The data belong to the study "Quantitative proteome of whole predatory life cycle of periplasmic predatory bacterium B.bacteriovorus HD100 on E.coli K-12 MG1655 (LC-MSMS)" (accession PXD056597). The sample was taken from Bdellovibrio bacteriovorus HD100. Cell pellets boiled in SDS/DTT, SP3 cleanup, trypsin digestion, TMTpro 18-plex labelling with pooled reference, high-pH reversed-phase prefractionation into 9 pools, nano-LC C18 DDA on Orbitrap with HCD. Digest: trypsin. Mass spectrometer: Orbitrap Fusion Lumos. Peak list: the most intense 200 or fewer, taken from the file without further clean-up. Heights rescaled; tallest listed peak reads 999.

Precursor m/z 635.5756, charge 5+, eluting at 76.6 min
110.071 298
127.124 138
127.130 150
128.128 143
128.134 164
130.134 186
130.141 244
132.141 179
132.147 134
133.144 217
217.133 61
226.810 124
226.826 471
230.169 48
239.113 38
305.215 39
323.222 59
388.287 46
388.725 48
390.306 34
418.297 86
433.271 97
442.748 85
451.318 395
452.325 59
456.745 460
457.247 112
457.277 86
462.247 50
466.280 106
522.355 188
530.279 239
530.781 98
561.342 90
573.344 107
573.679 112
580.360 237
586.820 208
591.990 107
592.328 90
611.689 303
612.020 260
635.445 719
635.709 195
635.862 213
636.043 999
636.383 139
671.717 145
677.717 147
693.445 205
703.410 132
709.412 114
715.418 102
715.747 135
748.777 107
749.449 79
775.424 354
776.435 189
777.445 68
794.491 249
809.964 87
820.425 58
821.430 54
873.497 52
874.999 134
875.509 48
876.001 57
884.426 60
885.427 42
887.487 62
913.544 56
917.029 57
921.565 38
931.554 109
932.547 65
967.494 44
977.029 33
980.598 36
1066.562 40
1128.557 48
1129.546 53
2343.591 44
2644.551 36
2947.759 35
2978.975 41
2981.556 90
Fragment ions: y1 +K[TMTpro] (451.318) | y2 +E (580.360) | y3 +L (693.445) | y4 +T (794.491) | y5 +H (931.554) | y5 2+ (466.280) | b1 +[TMTpro]-Q (433.271) | b4 +NLD (775.424) | b5 2+ +H (456.745) | b6 2+ +F (530.279) | b7 2+ +I (586.820) | b9 3+ +IK[TMTpro] (573.344) | b10 2+ +D (917.029) | b10 3+ (611.689) | b12 3+ +PT (677.717) | b13 3+ +L (715.418) | y5-H2O (913.544) | y5-H2O 2+ (457.277) | HT internal (239.113) | imm H (110.071) | cleaved tag (305.215) | reporter (127.124) | reporter (127.130) | reporter (128.128) | reporter (128.134) | reporter (130.134) | reporter (130.141) | reporter (132.141) | reporter (132.147) | reporter (133.144) | y1 M+1 (452.325) | b5 2+ M+1 (457.247) | b6 2+ M+1 (530.781) | b9 3+ M+1 (573.679) | b10 3+ M+1 (612.020) | b13 3+ M+1 (715.747) | b4 M+1 (776.435) | b4 M+2 (777.445)
Proposed peptide: [TMTpro]-QNLDHFIIK[TMTpro]DPTLVHTLEK[TMTpro] - almost certain, 99%
Precursor mass error: -0.4 ppm
Protein match: 5'-nucleotidase (Bd3551, Q6MHJ1)
Location: 178-196
Organism: Bdellovibrio bacteriovorus
Measured neutral mass: 3172.842 Da